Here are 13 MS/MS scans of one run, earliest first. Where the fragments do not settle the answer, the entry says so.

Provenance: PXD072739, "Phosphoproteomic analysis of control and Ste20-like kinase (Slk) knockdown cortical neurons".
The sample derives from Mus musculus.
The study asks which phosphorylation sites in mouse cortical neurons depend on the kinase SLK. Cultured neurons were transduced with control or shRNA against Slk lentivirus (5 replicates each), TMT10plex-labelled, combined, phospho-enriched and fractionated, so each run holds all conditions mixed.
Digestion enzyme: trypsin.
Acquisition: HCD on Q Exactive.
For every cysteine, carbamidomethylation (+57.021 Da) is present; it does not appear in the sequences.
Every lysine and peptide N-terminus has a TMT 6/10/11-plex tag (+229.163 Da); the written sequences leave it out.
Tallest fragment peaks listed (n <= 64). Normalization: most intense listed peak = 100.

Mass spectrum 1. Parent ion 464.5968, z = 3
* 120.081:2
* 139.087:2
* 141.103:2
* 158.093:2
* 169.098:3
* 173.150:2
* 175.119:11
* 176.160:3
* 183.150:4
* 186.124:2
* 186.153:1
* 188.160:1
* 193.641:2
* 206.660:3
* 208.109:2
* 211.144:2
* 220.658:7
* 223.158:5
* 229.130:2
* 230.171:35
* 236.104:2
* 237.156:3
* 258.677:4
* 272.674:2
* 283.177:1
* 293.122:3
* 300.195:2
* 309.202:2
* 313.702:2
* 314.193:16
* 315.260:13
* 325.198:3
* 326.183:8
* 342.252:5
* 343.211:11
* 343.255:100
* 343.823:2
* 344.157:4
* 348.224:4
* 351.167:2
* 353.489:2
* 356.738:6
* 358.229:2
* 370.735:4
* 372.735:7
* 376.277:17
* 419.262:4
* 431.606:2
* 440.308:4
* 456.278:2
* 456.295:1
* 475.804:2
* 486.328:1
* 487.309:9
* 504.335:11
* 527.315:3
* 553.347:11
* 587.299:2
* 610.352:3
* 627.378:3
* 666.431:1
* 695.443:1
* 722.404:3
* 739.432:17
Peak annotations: y1 175.119 | y3 343.211 | y4 456.295 | y5 553.347 | y6 666.431 | b1^2 193.641 | b2^2 237.156 | b3^2 272.674 | y1-NH3 158.093 | y2-NH3 229.130 | y3-H2O 325.198 | y3-NH3 326.183 | b2-NH3 456.278 | b3-NH3 527.315 | b4-H3PO4 627.378 | b4-H3PO4^2 314.193 | b5-H3PO4^2 370.735 | b6-H3PO4^2 419.262 | b7-H3PO4^2 475.804 | precursor-H3PO4^3 431.606 | tag ion 230.171
Top candidate: RSAT(ph)LPLPAR selected as M+1, probability 99%
Backbone bonds with an ion: 8 of 9
From protein: Sorbin and SH3 domain-containing protein 1 (Sorbs1, Q62417)
Protein's organism: Mus musculus

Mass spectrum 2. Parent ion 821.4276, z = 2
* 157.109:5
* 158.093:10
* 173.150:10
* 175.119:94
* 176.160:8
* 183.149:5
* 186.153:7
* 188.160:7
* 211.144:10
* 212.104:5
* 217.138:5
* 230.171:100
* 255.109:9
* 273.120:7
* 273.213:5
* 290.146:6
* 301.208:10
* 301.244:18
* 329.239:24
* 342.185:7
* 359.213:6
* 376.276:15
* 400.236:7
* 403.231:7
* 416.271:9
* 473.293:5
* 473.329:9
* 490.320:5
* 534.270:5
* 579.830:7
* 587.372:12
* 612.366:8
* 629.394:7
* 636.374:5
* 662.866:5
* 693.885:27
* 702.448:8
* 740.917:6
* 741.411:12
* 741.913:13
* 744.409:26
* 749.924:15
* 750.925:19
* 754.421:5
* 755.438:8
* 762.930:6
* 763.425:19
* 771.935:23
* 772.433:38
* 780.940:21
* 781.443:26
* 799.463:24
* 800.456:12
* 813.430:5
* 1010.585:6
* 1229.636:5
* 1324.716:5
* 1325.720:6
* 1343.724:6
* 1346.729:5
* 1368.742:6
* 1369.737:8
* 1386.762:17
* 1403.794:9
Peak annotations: y1 175.119 | y2 290.146 | y3 403.231 | y4 534.270 | y6 744.409 | b1 329.239 | b2 416.271 | b3 473.293 | b4 629.394 | y1-H2O 157.109 | y1-NH3 158.093 | y2-NH3 273.120 | y7-H3PO4 813.430 | b4-NH3 612.366 | b6-H3PO4 799.463 | b6-H3PO4^2 400.236 | b11-H3PO4 1368.742 | a1 301.244 | precursor-H3PO4^2 771.935 | PLM internal 342.185 | tag ion 230.171 | precursor-H3PO4^2 13C 772.433 | b11-H3PO4 13C 1369.737
Top candidate: VSGRTS(ph)PLMLDR selected as M+1, probability 98%
Backbone bonds with an ion: 9 of 11
From protein: Serine/arginine repetitive matrix protein 2 (Srrm2, Q8BTI8)
Protein's organism: Mus musculus

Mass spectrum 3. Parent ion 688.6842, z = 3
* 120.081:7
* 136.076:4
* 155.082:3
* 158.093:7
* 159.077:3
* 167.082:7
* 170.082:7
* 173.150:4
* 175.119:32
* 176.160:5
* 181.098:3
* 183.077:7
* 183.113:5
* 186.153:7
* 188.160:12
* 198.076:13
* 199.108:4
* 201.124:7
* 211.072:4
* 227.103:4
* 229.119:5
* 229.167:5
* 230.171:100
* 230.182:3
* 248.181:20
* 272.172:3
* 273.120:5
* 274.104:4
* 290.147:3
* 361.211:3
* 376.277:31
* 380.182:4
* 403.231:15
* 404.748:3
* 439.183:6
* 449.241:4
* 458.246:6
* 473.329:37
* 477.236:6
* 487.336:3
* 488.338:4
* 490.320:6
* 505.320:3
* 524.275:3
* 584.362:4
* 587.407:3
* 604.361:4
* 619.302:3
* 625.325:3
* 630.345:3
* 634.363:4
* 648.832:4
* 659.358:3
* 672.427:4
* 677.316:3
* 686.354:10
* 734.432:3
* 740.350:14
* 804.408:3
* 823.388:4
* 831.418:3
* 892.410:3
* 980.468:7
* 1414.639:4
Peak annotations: y1 376.277 | y2 490.320 | y3 604.361 | b1 361.211 | b2 524.275 | b3 625.325 | b4 740.350 | b5-CH4SO 823.388 | Imm-Y 136.076 | tag ion 230.171
Top candidate: MYTDM(ox)SVSADLNNK selected as M+1, probability 70%

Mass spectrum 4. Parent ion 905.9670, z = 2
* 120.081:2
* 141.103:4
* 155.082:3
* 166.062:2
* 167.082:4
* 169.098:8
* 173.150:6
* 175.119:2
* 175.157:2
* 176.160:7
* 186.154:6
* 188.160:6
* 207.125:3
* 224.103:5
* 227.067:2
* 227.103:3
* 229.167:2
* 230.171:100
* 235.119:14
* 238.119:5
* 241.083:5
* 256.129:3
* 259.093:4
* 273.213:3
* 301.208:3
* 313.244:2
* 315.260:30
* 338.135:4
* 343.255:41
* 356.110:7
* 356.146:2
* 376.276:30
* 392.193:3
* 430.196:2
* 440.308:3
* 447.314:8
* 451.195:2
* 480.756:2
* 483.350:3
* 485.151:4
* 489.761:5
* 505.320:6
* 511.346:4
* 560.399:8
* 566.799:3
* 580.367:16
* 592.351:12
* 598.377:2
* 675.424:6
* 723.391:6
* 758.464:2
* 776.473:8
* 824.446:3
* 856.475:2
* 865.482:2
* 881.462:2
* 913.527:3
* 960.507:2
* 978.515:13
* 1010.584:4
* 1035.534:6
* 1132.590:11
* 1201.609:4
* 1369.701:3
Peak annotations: y1 376.276 | y2 505.320 | y3 592.351 | y4 723.391 | y5 824.446 | y6 881.462 | y7 978.515 | y7^2 489.761 | y8 1035.534 | y9 1132.590 | y9^2 566.799 | b1 343.255 | b2 440.308 | b3 511.346 | y7-H2O 960.507 | y7-H2O^2 480.756 | y10-H3PO4 1201.609 | y12-H3PO4 1369.701 | b4-H3PO4 580.367 | a1 315.260 | a3 483.350 | precursor-H3PO4^2 856.475 | PA-CO internal 141.103 | PG internal 155.082 | PA internal 169.098 | PGT-H2O internal 238.119 | PGT internal 256.129 | tag ion 230.171
Top candidate: LPAS(ph)PGPGTMSEK selected as M+1, probability 99%
Backbone bonds with an ion: 12 of 12
From protein: Ptms protein (Ptms, Q66JR8)
Protein's organism: Mus musculus

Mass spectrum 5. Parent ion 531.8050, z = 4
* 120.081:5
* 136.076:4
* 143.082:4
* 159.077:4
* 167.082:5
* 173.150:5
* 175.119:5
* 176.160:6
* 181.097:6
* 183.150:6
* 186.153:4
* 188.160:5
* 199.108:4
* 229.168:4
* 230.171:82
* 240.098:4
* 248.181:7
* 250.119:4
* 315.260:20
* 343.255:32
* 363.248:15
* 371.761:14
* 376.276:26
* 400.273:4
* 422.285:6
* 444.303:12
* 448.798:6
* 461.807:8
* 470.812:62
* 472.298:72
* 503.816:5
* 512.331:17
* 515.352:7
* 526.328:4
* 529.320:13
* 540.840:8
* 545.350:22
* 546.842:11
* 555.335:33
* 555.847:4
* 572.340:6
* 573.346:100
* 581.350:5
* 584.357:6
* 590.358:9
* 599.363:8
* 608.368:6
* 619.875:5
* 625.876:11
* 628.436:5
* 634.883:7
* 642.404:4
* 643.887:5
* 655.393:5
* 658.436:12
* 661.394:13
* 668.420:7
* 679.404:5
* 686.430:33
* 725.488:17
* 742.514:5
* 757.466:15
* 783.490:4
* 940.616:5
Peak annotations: y1 376.276 | y4 742.514 | y4^2 371.761 | y5^2 422.285 | y6 940.616 | y6^2 470.812 | b1 343.255 | b2 472.298 | b3 573.346 | b4 686.430 | b5 757.466 | y2-NH3 515.352 | y3-NH3 628.436 | y4-NH3 725.488 | y4-NH3^2 363.248 | y6-H2O^2 461.807 | y7-H3PO4^2 512.331 | y8-H3PO4^2 555.847 | y9-H3PO4^2 599.363 | y10-H3PO4^2 634.883 | b3-H2O 555.335 | b4-H2O 668.420 | a1 315.260 | a2 444.303 | a3 545.350 | a4 658.436 | AA internal 143.082 | AS internal 159.077 | PT-H2O internal 181.097 | PT internal 199.108 | tag ion 230.171
Top candidate: IETIAASST(ph)PTPIRK selected as M+1, probability 95%
Backbone bonds with an ion: 9 of 14
From protein: Arf-GAP with GTPase, ANK repeat and PH domain-containing protein 3 (Agap3, Q8VHH5)
Protein's organism: Mus musculus

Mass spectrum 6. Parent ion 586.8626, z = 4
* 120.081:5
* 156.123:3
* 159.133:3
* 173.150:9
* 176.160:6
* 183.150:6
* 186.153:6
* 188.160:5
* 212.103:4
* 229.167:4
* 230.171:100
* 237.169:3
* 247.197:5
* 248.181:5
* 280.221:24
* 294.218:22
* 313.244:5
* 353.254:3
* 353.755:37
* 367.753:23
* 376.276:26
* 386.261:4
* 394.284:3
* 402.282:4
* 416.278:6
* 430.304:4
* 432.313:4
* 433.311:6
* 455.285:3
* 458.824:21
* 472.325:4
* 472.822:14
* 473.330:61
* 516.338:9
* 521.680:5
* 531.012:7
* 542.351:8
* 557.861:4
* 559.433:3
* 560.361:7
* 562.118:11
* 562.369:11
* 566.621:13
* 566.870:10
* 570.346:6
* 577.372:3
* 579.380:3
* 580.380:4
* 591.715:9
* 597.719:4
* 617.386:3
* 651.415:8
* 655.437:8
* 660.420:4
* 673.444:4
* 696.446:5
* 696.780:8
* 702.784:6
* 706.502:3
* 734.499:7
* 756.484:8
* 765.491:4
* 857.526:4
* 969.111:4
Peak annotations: y1 376.276 | y2 473.330 | y2^2 237.169 | y3 560.361 | y4 673.444 | b1^2 294.218 | b2 734.499 | b2^2 367.753 | b3^2 416.278 | b4^2 472.822 | b5^2 516.338 | y3-H2O 542.351 | y4-H2O 655.437 | y8-H3PO4^2 651.415 | y10-H3PO4^2 756.484 | b6-H3PO4^2 557.861 | a1 559.433 | a2 706.502 | precursor-H3PO4^4 562.118 | Imm-F 120.081 | tag ion 230.171 | precursor-H3PO4^4 13C 562.369
Top candidate: KFPIST(ph)TKISPK selected as M+1, probability 40%; KFPISTTKIS(ph)PK selected as M+1, probability 30%; KFPISTT(ph)KISPK selected as M+1, probability 20%
The peaks do not settle the modification site.
From protein: Protein phosphatase 1 regulatory subunit 12A (Ppp1r12a, Q9DBR7)
Protein's organism: Mus musculus

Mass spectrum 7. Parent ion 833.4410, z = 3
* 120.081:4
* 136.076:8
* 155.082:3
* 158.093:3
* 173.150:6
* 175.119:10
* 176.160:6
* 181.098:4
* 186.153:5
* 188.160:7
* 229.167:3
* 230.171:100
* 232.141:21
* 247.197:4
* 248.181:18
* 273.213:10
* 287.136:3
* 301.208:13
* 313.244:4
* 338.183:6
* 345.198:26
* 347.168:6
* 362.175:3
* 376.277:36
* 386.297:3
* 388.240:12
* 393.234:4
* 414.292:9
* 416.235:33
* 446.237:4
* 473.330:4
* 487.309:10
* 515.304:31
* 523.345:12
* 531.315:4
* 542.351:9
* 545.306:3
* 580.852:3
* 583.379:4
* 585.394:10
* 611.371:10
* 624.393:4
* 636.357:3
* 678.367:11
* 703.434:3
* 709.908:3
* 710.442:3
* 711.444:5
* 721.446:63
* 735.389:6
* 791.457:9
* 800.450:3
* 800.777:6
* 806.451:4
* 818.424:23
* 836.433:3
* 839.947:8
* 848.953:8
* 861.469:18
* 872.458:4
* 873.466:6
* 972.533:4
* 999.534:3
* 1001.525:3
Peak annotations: y1 376.277 | y2 523.345 | y3 624.393 | y4 721.446 | y6 999.534 | y9^2 791.457 | b1 345.198 | b2 416.235 | b3 515.304 | b4 678.367 | b5 735.389 | y4-H2O 703.434 | b6-H3PO4 818.424 | b11-H3PO4^2 839.947 | a2 388.240 | a3 487.309 | precursor-H3PO4^3 800.450 | PQK internal 583.379 | KYD internal 636.357 | PQKYD internal 861.469 | Imm-F 120.081 | Imm-Y 136.076 | tag ion 230.171 | precursor-H3PO4^3 13C 800.777
Top candidate: DAVYGT(ph)PQKYDPTFK selected as M+1, probability 99%
Backbone bonds with an ion: 11 of 14

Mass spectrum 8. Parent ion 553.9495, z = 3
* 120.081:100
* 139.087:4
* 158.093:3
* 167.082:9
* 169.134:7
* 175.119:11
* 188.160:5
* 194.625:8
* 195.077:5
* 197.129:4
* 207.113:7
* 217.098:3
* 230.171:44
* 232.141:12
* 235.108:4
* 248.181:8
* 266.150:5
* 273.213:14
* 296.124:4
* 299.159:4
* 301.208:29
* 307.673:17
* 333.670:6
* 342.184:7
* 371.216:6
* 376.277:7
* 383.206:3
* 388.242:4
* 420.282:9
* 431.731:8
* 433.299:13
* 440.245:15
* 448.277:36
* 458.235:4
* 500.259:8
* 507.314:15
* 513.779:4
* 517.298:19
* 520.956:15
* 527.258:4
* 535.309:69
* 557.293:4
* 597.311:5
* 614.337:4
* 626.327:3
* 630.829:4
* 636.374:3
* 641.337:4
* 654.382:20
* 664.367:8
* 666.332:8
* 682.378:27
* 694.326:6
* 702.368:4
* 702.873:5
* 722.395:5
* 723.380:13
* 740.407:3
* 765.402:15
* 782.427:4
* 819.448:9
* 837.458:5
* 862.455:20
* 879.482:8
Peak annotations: y1 175.119 | y2 232.141 | y3 388.242 | y3^2 194.625 | y5 614.337 | y5^2 307.673 | b1 301.208 | b2 448.277 | b3 535.309 | b4 682.378 | y1-NH3 158.093 | y3-NH3 371.216 | y4-NH3 500.259 | y5-NH3 597.311 | y5-NH3^2 299.159 | y6-H3PO4^2 342.184 | y7-H3PO4 782.427 | y8-H3PO4 879.482 | y8-H3PO4^2 440.245 | y9-H3PO4^2 513.779 | y10-H3PO4^2 557.293 | y11-H3PO4^2 630.829 | b3-H2O 517.298 | b4-H2O 664.367 | a1 273.213 | a2 420.282 | a3 507.314 | a4 654.382 | precursor-H3PO4^3 520.956 | PV-CO internal 169.134 | PV internal 197.129 | FS-CO internal 207.113 | FS-H2O internal 217.098 | FS internal 235.108 | PER internal 383.206 | Imm-F 120.081 | tag ion 230.171
Top candidate: AFSFPVS(ph)PERGR selected as M+1, probability 99%
Backbone bonds with an ion: 8 of 11
From protein: Dapper homolog 3 (Dact3, Q0PHV7)
Protein's organism: Mus musculus

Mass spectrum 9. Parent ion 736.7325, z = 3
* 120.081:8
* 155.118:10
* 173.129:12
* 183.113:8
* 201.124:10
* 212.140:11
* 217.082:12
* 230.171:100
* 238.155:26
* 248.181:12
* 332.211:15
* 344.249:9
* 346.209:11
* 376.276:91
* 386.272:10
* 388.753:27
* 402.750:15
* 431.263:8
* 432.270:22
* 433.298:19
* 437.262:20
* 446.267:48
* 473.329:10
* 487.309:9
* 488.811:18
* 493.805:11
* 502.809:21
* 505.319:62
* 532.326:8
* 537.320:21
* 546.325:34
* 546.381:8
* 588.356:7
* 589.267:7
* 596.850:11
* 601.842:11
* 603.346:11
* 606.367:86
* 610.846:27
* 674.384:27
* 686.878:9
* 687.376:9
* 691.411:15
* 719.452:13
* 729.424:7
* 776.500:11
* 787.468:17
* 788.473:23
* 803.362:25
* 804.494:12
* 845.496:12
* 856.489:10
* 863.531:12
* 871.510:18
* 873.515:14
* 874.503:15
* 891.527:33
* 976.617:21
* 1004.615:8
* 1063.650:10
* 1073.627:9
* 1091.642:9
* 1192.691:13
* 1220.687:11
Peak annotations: y1 376.276 | y2 505.319 | y3 606.367 | y4 719.452 | b1 386.272 | b4 691.411 | b4^2 346.209 | b5 804.494 | b5^2 402.750 | b6 891.527 | b6^2 446.267 | b7 1004.615 | b7^2 502.809 | b8 1091.642 | b8^2 546.325 | b9 1220.687 | b9^2 610.846 | y2-H2O 487.309 | y3-H2O 588.356 | y5-H3PO4 788.473 | b3-NH3 603.346 | b4-NH3 674.384 | b5-NH3 787.468 | b6-H2O 873.515 | b6-NH3 874.503 | b6-H2O^2 437.262 | b7-H2O^2 493.805 | b8-H2O 1073.627 | b8-H2O^2 537.320 | b9-H2O^2 601.842 | a5 776.500 | a6 863.531 | a7 976.617 | a8 1063.650 | a9 1192.691 | LS-CO internal 173.129 | LS-H2O internal 183.113 | LS internal 201.124 | SE internal 217.082 | tag ion 230.171
Top candidate: RYAALSLSETS(ph)LTEK selected as M+1, probability 85%; RYAALSLSET(ph)SLTEK selected as M+1, probability 15%
The peaks do not settle the modification site.
Backbone bonds with an ion: 11 of 14
From protein: Apical junction component 1 homolog (Ajm1, A2AJA9)
Protein's organism: Mus musculus

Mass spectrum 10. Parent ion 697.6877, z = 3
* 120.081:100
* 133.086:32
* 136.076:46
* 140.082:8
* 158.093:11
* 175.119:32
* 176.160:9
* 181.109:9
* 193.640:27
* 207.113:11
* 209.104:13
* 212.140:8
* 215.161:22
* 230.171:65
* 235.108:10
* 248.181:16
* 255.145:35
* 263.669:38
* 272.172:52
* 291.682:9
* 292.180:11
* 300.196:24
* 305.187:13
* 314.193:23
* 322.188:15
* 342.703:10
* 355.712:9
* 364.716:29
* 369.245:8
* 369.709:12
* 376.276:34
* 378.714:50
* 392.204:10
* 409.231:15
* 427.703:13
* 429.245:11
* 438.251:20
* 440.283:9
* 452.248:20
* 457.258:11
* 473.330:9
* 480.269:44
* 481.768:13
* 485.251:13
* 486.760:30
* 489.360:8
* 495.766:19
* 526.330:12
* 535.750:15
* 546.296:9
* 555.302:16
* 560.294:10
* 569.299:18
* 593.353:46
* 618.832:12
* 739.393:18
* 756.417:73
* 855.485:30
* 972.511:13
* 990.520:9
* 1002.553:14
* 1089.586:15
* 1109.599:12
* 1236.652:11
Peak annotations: y1 175.119 | y2 272.172 | y3 409.231 | y4 480.269 | y5 593.353 | y6 756.417 | y6^2 378.714 | y7 855.485 | y8 1002.553 | y9 1089.586 | y10 1236.652 | y10^2 618.832 | b1^2 193.640 | b5^2 427.703 | y1-NH3 158.093 | y2-NH3 255.145 | y3-NH3 392.204 | y6-NH3 739.393 | b2-NH3 440.283 | b3-H3PO4 526.330 | b3-H3PO4^2 263.669 | b4-H3PO4^2 314.193 | b6-H3PO4^2 452.248 | b7-H3PO4 990.520 | b7-H3PO4^2 495.766 | b7-H2O^2 535.750 | b8-H3PO4^2 569.299 | AH-CO internal 181.109 | FS-CO internal 207.113 | AH internal 209.104 | FS internal 235.108 | LAH internal 322.188 | YLAH internal 485.251 | Imm-F 120.081 | Imm-Y 136.076 | tag ion 230.171
Top candidate: RAS(ph)TQ(deam)FSFVYLAHPR selected as M+1, probability 90%
Backbone bonds with an ion: 11 of 14
From protein: DmX-like protein 2 (Dmxl2, Q8BPN8)
Protein's organism: Mus musculus

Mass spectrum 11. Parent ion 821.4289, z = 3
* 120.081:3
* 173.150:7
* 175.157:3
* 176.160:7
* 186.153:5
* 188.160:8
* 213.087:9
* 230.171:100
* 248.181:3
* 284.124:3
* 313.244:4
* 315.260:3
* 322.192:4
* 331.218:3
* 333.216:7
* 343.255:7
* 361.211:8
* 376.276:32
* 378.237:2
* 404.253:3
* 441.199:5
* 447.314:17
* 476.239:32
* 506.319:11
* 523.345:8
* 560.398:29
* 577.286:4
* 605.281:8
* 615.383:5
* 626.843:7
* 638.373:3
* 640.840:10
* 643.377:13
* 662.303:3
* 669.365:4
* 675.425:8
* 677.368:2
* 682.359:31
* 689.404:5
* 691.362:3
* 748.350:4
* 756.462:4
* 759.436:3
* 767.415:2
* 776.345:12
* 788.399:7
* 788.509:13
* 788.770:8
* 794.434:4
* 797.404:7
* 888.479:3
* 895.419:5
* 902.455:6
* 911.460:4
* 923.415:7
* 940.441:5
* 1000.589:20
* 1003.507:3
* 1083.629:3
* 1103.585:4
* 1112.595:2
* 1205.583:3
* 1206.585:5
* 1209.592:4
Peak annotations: y1 376.276 | y2 447.314 | y3 560.398 | y4 675.425 | y5 788.509 | y7 1000.589 | b1 361.211 | b2 476.239 | b3 605.281 | b4 662.303 | b5 776.345 | b6 923.415 | b7^2 640.840 | y8-H3PO4 1083.629 | b8-H3PO4^2 682.359 | b10-H3PO4^2 788.399 | b12-H3PO4^2 902.455 | a1 333.216 | a3 577.286 | a5 748.350 | a6 895.419 | PD internal 213.087 | PDID internal 441.199 | Imm-F 120.081 | tag ion 230.171
Top candidate: MDEGNFKT(ph)PDIDLAK selected as M+1, probability 99%
Backbone bonds with an ion: 13 of 14
From protein: Neural cell adhesion molecule 1 (Ncam1, P13595)
Protein's organism: Mus musculus

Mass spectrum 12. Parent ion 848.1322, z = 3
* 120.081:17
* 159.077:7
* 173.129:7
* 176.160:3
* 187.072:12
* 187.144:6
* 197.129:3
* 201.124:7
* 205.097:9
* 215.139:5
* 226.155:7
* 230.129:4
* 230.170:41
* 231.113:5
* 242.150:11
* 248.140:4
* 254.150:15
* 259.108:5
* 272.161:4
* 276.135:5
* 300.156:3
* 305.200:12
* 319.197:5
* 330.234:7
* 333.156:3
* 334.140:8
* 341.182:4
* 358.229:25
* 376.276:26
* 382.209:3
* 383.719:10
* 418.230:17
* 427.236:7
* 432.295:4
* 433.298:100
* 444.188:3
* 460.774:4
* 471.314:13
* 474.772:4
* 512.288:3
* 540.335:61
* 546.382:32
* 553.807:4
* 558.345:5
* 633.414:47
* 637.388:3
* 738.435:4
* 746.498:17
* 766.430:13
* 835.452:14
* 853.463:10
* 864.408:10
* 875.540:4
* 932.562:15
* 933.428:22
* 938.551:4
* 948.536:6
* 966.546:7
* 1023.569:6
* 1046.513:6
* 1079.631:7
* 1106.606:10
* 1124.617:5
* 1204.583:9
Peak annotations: y1 376.276 | y2 433.298 | y3 546.382 | y4 633.414 | y5 746.498 | y6 875.540 | y7 932.562 | y8 1079.631 | b1 358.229 | b2 471.314 | b5 864.408 | b3-H3PO4 540.335 | b4-H3PO4 637.388 | b5-H3PO4 766.430 | b6-H3PO4 853.463 | b6-H2O 933.428 | b7-H3PO4 966.546 | b7-H2O 1046.513 | b8-H3PO4 1023.569 | b9-H3PO4 1124.617 | b9-H2O 1204.583 | a1 330.234 | GT internal 159.077 | SL-CO internal 173.129 | GE internal 187.072 | TL-CO internal 187.144 | TL-H2O internal 197.129 | SL internal 201.124 | FG internal 205.097 | TL internal 215.139 | LQ internal 242.150 | QF-CO internal 248.140 | LGT-H2O internal 254.150 | LGT internal 272.161 | QF internal 276.135 | GEL internal 300.156 | QFG internal 333.156 | FGE internal 334.140 | Imm-F 120.081 | tag ion 230.170
Top candidate: QLS(ph)PESLGTLQFGELSLGK, probability 90%
Backbone bonds with an ion: 11 of 18
From protein: Microtubule-associated protein 1A (Map1a, Q9QYR6)
Protein's organism: Mus musculus

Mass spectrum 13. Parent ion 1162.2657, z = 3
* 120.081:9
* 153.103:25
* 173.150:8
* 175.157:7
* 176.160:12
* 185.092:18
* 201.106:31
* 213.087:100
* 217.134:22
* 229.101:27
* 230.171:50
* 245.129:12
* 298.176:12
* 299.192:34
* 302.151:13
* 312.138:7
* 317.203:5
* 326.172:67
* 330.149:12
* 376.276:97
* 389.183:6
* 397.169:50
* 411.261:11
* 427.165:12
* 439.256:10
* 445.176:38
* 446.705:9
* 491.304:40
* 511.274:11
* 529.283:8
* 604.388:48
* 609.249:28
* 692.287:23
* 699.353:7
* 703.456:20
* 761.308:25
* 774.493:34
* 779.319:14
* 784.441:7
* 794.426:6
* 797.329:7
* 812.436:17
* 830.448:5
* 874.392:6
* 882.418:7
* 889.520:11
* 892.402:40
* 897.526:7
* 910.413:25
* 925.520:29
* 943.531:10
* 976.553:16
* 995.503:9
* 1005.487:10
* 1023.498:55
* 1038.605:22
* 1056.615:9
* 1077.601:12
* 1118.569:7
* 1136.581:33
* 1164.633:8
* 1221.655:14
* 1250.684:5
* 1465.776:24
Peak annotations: y1 376.276 | y2 491.304 | y3 604.388 | y4 703.456 | y5 774.493 | y6 889.520 | y7 976.553 | y8 1077.601 | y9 1164.633 | y10 1221.655 | y12 1465.776 | b1 397.169 | b3 609.249 | b5 797.329 | b6 910.413 | b7 1023.498 | b8 1136.581 | b3-H3PO4 511.274 | b4-H2O 692.287 | b5-H3PO4 699.353 | b5-H2O 779.319 | b6-H3PO4 812.436 | b6-H2O 892.402 | b7-H3PO4 925.520 | b7-H2O 1005.487 | b8-H3PO4 1038.605 | b8-H2O 1118.569 | b10-H3PO4 1250.684 | a6 882.418 | a7 995.503 | PD-CO internal 185.092 | PM-CO internal 201.106 | PD internal 213.087 | PF-CO internal 217.134 | PM internal 229.101 | PF internal 245.129 | PFG internal 302.151 | PMT-H2O internal 312.138 | LPD internal 326.172 | PMT internal 330.149 | PFGS internal 389.183 | LLPD internal 439.256 | PMTD internal 445.176 | Imm-F 120.081 | tag ion 230.171
Top candidate: S(ph)PDTSLLLPDLLPMTDPFGSTSDAVIDK selected as M+1, probability 98%
Backbone bonds with an ion: 17 of 27
From protein: AP2-associated protein kinase 1 (Aak1, Q3UHJ0)
Protein's organism: Mus musculus